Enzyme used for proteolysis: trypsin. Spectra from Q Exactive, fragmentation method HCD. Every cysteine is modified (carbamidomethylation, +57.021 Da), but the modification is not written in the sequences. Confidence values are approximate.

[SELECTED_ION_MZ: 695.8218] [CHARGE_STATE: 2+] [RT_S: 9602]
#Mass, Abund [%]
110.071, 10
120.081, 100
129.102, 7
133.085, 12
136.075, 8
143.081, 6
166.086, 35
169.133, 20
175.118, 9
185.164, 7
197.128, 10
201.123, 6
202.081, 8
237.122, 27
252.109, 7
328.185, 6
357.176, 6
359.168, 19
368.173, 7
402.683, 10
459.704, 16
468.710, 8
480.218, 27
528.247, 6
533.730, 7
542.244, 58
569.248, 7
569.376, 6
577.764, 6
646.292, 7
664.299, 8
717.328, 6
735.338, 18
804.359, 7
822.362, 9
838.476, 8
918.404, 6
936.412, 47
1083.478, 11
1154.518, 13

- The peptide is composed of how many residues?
  Length: 13 residues.

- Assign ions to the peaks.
  y1 (166.09) | y2 (237.12) | b2 (252.11) | b4 (480.22) | b6 (664.30) | b7 (735.34) | b7++ (368.17) | b9 (936.41) | b9++ (468.71) | b10 (1083.48) | b10++ (542.24) | b11 (1154.52) | b11++ (577.76) | b6-H2O (646.29) | b7-H2O (717.33) | b7-H2O++ (359.17) | b8-H2O (804.36) | b8-H2O++ (402.68) | b9-H2O (918.40) | b9-H2O++ (459.70) | b10-NH3++ (533.73) | b11-NH3++ (569.25) | int(AA) (143.08) | int(SN) (202.08) | immonium H (110.07) | immonium F (120.08)

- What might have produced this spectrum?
  HNIDPSASNFAAF (0.99)

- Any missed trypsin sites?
  No missed sites.